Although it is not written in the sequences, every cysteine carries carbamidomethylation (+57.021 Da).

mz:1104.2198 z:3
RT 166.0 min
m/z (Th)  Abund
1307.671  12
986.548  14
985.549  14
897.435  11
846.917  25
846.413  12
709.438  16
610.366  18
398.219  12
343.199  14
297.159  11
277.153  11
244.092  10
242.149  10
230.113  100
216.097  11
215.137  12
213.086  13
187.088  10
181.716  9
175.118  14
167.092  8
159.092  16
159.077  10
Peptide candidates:
  HLFLVVFEFSGATNEVVLYWENTGSQLPN: high
PTMs: none | Matched intensity: 71% | Bond coverage: 7 of 28 | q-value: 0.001 | Order taken from the database: H1-F3, L4-V5, F7-E8, F9-E15, V16-Q26, P28-N29
Peak labels: 159.077 = int(TG), 159.092 = immonium W, 213.086 = y2-17, 216.097 = int(TN), 230.113 = y2, 242.149 = int(QL), 244.092 = int(NE), 277.153 = int(LY), 343.199 = y3, 398.219 = b3, 610.366 = b5, 709.438 = b6, 846.413 = b15(2+), 985.549 = b8, 986.548 = b8 M+1

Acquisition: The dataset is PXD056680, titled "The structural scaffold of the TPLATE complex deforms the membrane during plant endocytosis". In terms of species, the sample is from Arabidopsis thaliana. Digestion protease: trypsin.